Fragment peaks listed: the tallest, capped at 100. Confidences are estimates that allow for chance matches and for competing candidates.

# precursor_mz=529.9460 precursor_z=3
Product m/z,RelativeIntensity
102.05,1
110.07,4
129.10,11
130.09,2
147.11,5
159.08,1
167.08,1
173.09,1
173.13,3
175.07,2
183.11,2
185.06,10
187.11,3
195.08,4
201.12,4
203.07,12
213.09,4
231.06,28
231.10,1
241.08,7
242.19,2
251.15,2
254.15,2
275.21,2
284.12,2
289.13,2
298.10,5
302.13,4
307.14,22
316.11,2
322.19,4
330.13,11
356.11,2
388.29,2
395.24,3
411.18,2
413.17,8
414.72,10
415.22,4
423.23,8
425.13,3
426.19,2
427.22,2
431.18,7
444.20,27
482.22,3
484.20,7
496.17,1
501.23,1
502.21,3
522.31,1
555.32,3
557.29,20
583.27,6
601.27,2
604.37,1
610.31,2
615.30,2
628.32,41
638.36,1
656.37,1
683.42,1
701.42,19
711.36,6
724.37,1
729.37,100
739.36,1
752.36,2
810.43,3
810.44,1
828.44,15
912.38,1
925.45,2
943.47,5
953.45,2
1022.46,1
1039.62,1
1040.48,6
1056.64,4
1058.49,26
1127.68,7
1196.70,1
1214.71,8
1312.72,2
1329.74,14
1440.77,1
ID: EEDSANLKPSELKK
Assignment confidence: near certain
Alternative assignments: n/a
Mods: none | Formula: C67H114N18O26 | Calculated monoisotopic mass: 1586.8152 Da | Error: +0.6 ppm | Share of listed intensity explained: 16% | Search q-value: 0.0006 | Measured neutral mass: 1586.816 Da
Assignments: 102.05: a1+, 129.10: y1-H2O+, 130.09: y1-NH3+, 147.11: y1+, 231.10: a2+, 241.08: b2-H2O+, 275.21: y2+, 356.11: b3-H2O+, 388.29: y3+, 604.37: y5+, 656.37: y12-H2O++, 701.42: y6+, 1039.62: y9-NH3+, 1056.64: y9+, 1127.68: y10+, 1196.70: y11-H2O+, 1214.71: y11+, 1312.72: y12-NH3+, 1329.74: y12+, 1440.77: y13-H2O+
Further peaks fit a co-eluting peptide: DDVTALHC[+57.0215]K, charge 2, m/z 529.75; its peaks: 231.06: b2+, 307.14: y2+, 330.13: b3+, 431.18: b4+, 444.20: y3+, 502.21: b5+, 557.29: y4+, 615.30: b6+, 628.32: y5+, 729.37: y6+, 752.36: b7+, 828.44: y7+, 943.47: y8+

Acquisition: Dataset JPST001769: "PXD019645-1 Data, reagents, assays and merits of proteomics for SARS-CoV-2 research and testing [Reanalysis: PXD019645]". Protease: trypsin. Spectrometer: Orbitrap Fusion Lumos.